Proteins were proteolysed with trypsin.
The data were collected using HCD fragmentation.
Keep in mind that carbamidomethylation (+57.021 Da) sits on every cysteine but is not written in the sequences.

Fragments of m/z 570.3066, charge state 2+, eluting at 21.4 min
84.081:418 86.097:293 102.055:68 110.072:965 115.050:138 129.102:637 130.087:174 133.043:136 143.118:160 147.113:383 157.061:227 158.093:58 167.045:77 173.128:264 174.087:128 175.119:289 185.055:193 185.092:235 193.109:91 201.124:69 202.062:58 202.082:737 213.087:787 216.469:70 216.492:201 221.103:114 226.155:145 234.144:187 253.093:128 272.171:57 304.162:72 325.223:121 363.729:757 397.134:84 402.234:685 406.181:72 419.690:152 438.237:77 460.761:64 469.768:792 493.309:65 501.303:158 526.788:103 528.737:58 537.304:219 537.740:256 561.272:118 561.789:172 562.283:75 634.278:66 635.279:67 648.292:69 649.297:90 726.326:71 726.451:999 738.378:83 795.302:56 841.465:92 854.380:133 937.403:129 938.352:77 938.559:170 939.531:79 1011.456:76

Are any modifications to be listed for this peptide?
No modification to report.

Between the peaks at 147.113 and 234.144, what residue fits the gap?
The distance between the peaks is 87.031, which fits the residue mass of serine (S), 87.032.

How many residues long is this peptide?
The peptide is 11 residues long.

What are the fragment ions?
147.11 y1 +K | 234.14 y2 +S | 402.23 y4 +PA | 501.30 y5 +V | 726.45 y7 +PK | 363.73 y7²⁺ | 469.77 y9²⁺ +PD | 526.79 y10²⁺ +N | 202.08 b2 +SN | 738.38 b7 | 129.10 y1-H2O | 130.09 y1-NH3 | 460.76 y9-H2O²⁺ | 185.06 b2-NH3 | 397.13 b4-NH3 | 174.09 a2 | 561.79 precursor-NH3²⁺ | 185.09 int PD-CO | 213.09 int PD | 226.16 int PK | 325.22 int PKV | 438.24 int PDPK | 493.31 int PKVPA | 537.30 int PDPKV | 84.08 immonium K-NH3

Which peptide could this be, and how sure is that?
SNPDPKVPASK, probability 0.99

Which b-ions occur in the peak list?
b2 and b7.

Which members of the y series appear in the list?
y1, y2, y4, y5, y7, y9 and y10.

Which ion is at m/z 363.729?
The ion y7²⁺ accounts for m/z 363.729: the last 7 residues (PKVPASK), charge 2+.

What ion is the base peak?
It is y7 at m/z 726.451: the last 7 residues (PKVPASK), charge 1+.